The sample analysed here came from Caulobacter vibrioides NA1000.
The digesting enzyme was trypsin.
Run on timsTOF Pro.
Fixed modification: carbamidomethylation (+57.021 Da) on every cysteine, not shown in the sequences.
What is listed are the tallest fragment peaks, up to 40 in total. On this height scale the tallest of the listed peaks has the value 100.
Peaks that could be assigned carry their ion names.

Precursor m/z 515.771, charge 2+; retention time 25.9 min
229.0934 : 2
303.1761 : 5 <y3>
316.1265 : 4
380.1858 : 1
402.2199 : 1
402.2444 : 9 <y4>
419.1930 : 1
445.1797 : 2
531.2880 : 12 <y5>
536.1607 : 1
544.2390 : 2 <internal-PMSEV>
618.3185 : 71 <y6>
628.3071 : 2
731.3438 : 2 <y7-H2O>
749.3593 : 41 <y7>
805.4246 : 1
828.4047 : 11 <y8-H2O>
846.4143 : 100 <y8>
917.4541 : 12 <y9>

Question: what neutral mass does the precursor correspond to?
By the relation M = (m/z − 1.00728) × 2, M is 1029.527 Da.

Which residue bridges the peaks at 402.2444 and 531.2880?
The difference is 129.0436, which corresponds to glutamate (E), residue mass 129.0426.

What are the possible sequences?
LAPMSEVAGR
Estimated confidence: secure, 99%

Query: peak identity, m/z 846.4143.
m/z 846.4143, ion y8, the last 8 residues (PMSEVAGR), charge 1+.